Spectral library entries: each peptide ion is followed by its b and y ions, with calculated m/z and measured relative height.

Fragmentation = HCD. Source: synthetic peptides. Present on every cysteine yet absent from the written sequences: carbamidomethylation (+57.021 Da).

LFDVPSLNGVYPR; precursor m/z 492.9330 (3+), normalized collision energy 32
175.119 390 y1
218.121 30 y3^2
261.160 250 b2
272.172 290 y2
353.188 50 y6^2
376.187 410 b3
435.235 999 y3
475.255 120 b4
501.772 60 y9^2
534.303 190 y4
572.308 40 b5
591.325 749 y5
705.368 529 y6
886.467 40 b8
905.484 40 y8
1002.537 160 y9

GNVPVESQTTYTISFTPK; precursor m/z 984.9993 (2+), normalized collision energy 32
136.074 10 Y immonium
147.113 90 y1
172.072 999 b2
244.166 689 y2
271.140 210 b3
345.213 290 y3
368.193 100 b4
492.282 60 y4
579.314 430 y5
596.304 70 b6
683.336 50 b7
692.398 170 y6
793.445 280 y7
849.933 450 y15^2
899.467 70 y16^2
956.509 250 y8
1057.556 340 y9
1158.604 470 y10
1286.663 230 y11
1373.695 549 y12
1502.737 529 y13
1601.806 120 y14
1698.859 340 y15

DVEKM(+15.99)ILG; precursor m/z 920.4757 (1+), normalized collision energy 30
215.103 320 b2
344.145 480 b3
449.243 110 y4
472.240 839 b4
577.338 380 y5
619.276 899 b5
706.380 100 y6
732.360 999 b6
845.444 430 b7

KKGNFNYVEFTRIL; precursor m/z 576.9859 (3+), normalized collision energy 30
129.102 60 b2^2
132.102 50 y1
245.186 20 y2
257.197 20 b2
325.205 30 y5^2
345.190 30 b6^2
401.287 50 y3
426.722 130 b7^2
428.262 20 b4
439.261 10 y7^2
476.256 100 b8^2
502.335 170 y4
540.777 50 b9^2
575.330 40 b5
649.403 460 y5
689.373 120 b6
742.886 30 b12^2
778.446 999 y6
799.428 20 b13^2
852.436 190 b7
877.514 230 y7
951.505 40 b8
1040.578 40 y8
1080.547 20 b9

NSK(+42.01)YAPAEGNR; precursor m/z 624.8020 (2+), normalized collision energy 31
175.119 30 y1
202.082 30 b2
322.162 40 y6^2
346.183 110 y3
372.188 460 b3
475.226 40 y4
524.265 30 y9^2
535.251 60 b4
546.263 40 y5
606.288 20 b5
643.316 999 y6
714.353 689 y7
877.416 819 y8
1047.522 130 y9

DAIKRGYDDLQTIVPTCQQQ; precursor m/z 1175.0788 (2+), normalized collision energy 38
147.076 350 y1
187.071 70 b2
275.135 260 y2
300.155 50 b3
403.194 80 y3
563.224 190 y4
574.291 30 b10^2
584.352 180 b5
638.320 90 b11^2
641.373 40 b6
688.844 90 b12^2
761.325 739 y6
804.436 120 b7
860.393 150 y7
919.463 769 b8
973.477 40 y8
1034.490 999 b9
1147.574 100 b10
1275.633 100 b11
1376.680 120 b12
1489.765 130 b13
1588.833 40 b14

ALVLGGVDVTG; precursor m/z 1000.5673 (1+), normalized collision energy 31
177.087 80 y2
185.128 370 b2
284.197 999 b3
397.281 190 b4
454.302 100 b5
511.324 500 b6
610.392 190 b7
717.378 90 y8
725.419 420 b8
824.488 80 b9

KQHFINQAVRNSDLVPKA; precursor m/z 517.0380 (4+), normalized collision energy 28
315.203 999 y3
327.690 285 b5^2
448.741 143 b7^2
484.259 143 b8^2
513.599 428 b13^3
541.288 285 b4
549.817 285 y10^2
585.336 571 y11^2
649.365 285 y12^2
706.386 428 y13^2
769.895 428 b13^2
826.437 713 b14^2

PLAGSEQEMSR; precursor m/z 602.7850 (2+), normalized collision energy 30
175.119 50 y1
211.144 370 b2
262.151 20 y2
282.181 120 b3
339.203 30 b4
393.191 30 y3
497.717 30 y9^2
522.234 30 y4
554.259 40 y10^2
650.293 70 y5
779.335 70 y6
866.367 90 y7
923.389 390 y8
994.426 999 y9
1107.510 240 y10

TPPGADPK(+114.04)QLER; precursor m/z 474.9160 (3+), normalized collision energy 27
175.119 70 y1
199.108 200 b2
296.160 10 b3
304.162 60 y2
417.246 130 y3
424.219 20 b5
442.751 869 y6^2
500.265 30 y7^2
535.783 10 y8^2
539.246 200 b6
545.304 260 y4
564.294 40 y9^2
612.820 999 y10^2
661.347 70 y11^2
787.442 40 y5
884.495 220 y6
999.522 30 y7
1070.559 10 y8
1127.580 30 y9

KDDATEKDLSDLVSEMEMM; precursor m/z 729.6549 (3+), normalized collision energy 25
150.058 350 y1
244.129 10 b2
281.099 360 y2
410.141 30 y3
508.748 10 b9^2
531.241 10 b5
541.182 20 y4
609.778 20 b11^2
660.284 30 b6
666.320 50 b12^2
715.854 210 b13^2
757.257 30 y6
759.370 50 b14^2
823.891 260 b15^2
889.412 220 b16^2
953.933 999 b17^2
1019.453 290 b18^2